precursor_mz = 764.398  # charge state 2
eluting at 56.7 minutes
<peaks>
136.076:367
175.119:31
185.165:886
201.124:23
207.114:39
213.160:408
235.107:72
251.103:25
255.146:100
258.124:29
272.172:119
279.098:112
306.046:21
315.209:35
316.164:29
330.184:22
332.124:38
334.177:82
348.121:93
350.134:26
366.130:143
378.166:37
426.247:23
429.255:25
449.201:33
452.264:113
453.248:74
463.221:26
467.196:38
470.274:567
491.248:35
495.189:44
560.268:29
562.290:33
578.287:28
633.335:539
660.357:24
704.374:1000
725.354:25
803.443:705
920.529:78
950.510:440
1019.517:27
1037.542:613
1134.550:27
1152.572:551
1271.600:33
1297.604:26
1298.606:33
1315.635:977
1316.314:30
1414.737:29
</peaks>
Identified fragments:
175.119: y1
272.172: y2
470.274: y4
633.335: y5
704.374: y6
803.443: y7
950.510: y8
1037.542: y9
1152.572: y10
1315.635: y11
213.160: b2
491.248: b4
578.287: b5
725.354: b6
255.146: y2-NH3
452.264: y4-H2O
453.248: y4-NH3
1134.550: y10-H2O
1298.606: y11-NH3
560.268: b5-H2O
185.165: a2
207.114: SF-CO internal
235.107: SF internal
251.103: YD-CO internal
279.098: YD internal
316.164: SFV-H2O internal
332.124: DSF-H2O internal
334.177: SFV internal
348.121: YDS-H2O internal
350.134: DSF internal
366.130: YDS internal
378.166: VYD internal
449.201: DSFV internal
136.076: imm(Y)
Proposed peptide: LVYDSFVAYPTPR, 0.99
Modifications: none
Species: Brucella abortus
Measured neutral mass: 1526.781 Da
Order not fixed by the main ion series: L1-V2, P10-T11

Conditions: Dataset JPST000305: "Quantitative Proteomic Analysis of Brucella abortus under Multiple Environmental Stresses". organism=Brucella abortus. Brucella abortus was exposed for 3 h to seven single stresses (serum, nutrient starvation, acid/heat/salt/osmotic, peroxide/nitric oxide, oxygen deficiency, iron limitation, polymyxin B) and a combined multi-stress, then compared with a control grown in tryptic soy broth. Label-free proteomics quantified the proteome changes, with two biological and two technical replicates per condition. Recorded for this sample: strain: 104-M; material: cells. The peptides result from digestion with trypsin. The mass spectrometer was Q Exactive.